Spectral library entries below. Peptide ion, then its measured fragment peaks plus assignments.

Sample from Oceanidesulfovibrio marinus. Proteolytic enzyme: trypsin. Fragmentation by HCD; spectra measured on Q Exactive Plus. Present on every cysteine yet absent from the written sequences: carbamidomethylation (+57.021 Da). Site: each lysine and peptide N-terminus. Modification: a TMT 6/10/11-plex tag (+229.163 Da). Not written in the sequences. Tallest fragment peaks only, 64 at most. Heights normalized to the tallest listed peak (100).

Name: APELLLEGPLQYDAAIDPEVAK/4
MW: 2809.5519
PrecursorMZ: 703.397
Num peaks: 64
102.055 7 immonium E
136.076 6 immonium Y
155.081 7 internal GP
183.149 12 internal PL-CO
185.092 5 internal DP-CO
187.071 4 internal EG
199.108 23 internal PE-CO
211.144 7 internal PL
213.087 9 internal DP
227.103 50 internal PE
228.170 4
229.118 7 internal ID
230.170 9 tag ion
240.171 5
243.134 11 internal EL
258.108 7 internal DAA
266.113 4
268.165 8 internal GPL
279.097 6 internal YD
285.192 4
300.155 10 internal LEG
301.207 13 b1
320.697 5
326.171 12 internal IDP
339.202 24 internal PLQ
342.129 18 internal DPE
350.134 8 internal YDA
351.202 6
371.192 4 internal DAAI
376.275 48 y1
377.239 19
379.197 4
386.742 66 y5 2+
396.224 16 internal GPLQ
397.203 4
407.156 6 internal QYD
421.171 5 internal YDAA
433.781 13
441.198 4 internal DPEV
444.255 4 y6 2+
447.312 100 y2
461.165 4
498.302 4
507.256 4
525.267 5
526.813 8
527.303 16 b3
546.381 53 y3
617.293 7 internal PLQYD
640.386 50 b4
657.413 4 y4-H2O
674.314 6
675.423 16 y4
725.476 3 a5
753.471 68 b5
759.371 4
772.476 59 y5
777.442 6
866.554 26 b6
887.503 18 y6
995.597 29 b7
1000.587 4 y7
1052.618 26 b8
1262.754 4 b10
Chance of being right: 0.99

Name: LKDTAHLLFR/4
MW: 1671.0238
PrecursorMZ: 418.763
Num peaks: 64
110.071 100 immonium H
112.087 2 immonium R-NH3
120.081 7 immonium F
149.023 6
158.092 4 y1-NH3
166.054 3
175.119 19 y1
183.149 5
190.097 2
199.180 4 internal LL-CO
221.489 3
223.155 3 internal HL-CO
227.175 3 internal LL
230.170 9 tag ion
233.165 3 internal LF-CO
251.150 4 internal HL
257.171 4
261.159 2 internal LF
300.118 2
305.160 9 y2-NH3
306.985 2
322.187 16 y2
343.210 14 y5 2+
345.976 2
346.974 3
347.973 6
348.969 3
350.759 3 b2 2+
360.902 1
366.233 10
372.281 2
375.565 9 b6 3+
376.275 6
400.234 2
400.983 12
403.928 2
407.775 4
408.272 36 b3 2+
413.255 4 b7 3+
429.252 3 y7 2+
435.271 44 y3
436.782 4
444.799 2
449.790 3 b4-H2O 2+
458.302 6
458.796 34 b4 2+
472.301 6
479.816 3
480.317 32
485.312 3 b5-H2O 2+
493.812 5
494.315 76 b5 2+
505.306 2
506.304 3
529.334 3
531.328 2 y4-NH3
540.847 2
548.355 40 y4
548.847 15
562.844 20 b6 2+
625.393 3
685.414 6 y5
743.426 3
987.620 2 b5
Chance of being right: 0.99